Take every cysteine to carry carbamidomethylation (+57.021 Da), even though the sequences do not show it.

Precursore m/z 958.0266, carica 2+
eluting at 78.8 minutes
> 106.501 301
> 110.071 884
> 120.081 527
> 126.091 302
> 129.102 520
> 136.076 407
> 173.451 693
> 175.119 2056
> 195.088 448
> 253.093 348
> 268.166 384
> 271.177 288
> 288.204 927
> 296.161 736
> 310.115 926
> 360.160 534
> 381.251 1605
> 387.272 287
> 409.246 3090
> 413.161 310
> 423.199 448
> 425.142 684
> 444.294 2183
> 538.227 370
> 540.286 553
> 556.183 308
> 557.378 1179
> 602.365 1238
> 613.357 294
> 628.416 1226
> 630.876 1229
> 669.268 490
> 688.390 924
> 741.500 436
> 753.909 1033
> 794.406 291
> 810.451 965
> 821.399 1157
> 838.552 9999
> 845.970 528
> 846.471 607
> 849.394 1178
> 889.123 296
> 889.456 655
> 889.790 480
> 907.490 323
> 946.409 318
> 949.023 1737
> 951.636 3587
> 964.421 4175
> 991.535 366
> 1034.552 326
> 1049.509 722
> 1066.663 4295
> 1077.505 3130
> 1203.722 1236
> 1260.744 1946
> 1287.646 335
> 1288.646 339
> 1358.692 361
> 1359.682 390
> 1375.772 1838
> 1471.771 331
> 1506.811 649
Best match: (-17.03)-QLALMDGHDLPLALGVIR
How sure: near certain
Mods: cyclisation to pyroglutamate on the N-terminus; Formula: C86H143N23O24S; Monoisotopic mass: 1914.0397 Da; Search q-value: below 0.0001; Measured neutral mass: 1914.039 Da
Annotated peaks: 110.071 H immonium, 175.119 y1, 195.088 int GH, 253.093 int HD, 268.166 a3, 271.177 y2-NH3, 288.204 y2, 296.161 b3, 310.115 int DGH, 360.160 int LMD, 381.251 a4, 387.272 y3, 409.246 b4, 423.199 int GHDL, 425.142 int DGHD, 444.294 y4, 540.286 b5, 557.378 y5, 602.365 y11(2+), 628.416 y6, 630.876 y12(2+), 688.390 y13(2+), 741.500 y7, 753.909 y14(2+), 810.451 y15(2+), 821.399 a8, 838.552 y8, 845.970 y16(2+), 846.471 y16(2+) M+1, 849.394 b8, 946.409 b9-H2O, 949.023 prec-H2O(2+), 951.636 y9, 964.421 b9, 1049.509 a10, 1066.663 y10, 1077.505 b10, 1203.722 y11, 1260.744 y12, 1287.646 b12, 1288.646 b12 M+1, 1375.772 y13, 1471.771 b14, 1506.811 y14

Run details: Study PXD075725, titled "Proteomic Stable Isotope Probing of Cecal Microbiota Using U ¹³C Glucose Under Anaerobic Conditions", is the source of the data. Proteomic stable isotope probing was used to identify active members of mouse cecal microbiota that assimilate carbon from glucose. Cecal microbiota were incubated anaerobically in deoxygenated M9 medium with 100% U-13C glucose, and proteins were analysed by metaproteomics to measure 13C incorporation. Proteins extracted from anaerobic cultures, FASP trypsin digestion (30 kDa filters), desalted; 1 µg peptides on XSelect CSH C18 nanoLC, 90 min gradient, Orbitrap Fusion DDA, HCD MS2 at 30,000 resolution, 5 m/z isolation window. Recorded for this sample: organism: mouse cecal microbiota; treatment: 100% U-13C glucose labelling; medium: deoxygenated M9 medium with 0.3 g/L sodium thioglycolate; setting: anaerobic incubation. The protein sample was treated with trypsin for digestion. Tandem mass spectra were obtained on Orbitrap Fusion Lumos by means of HCD fragmentation.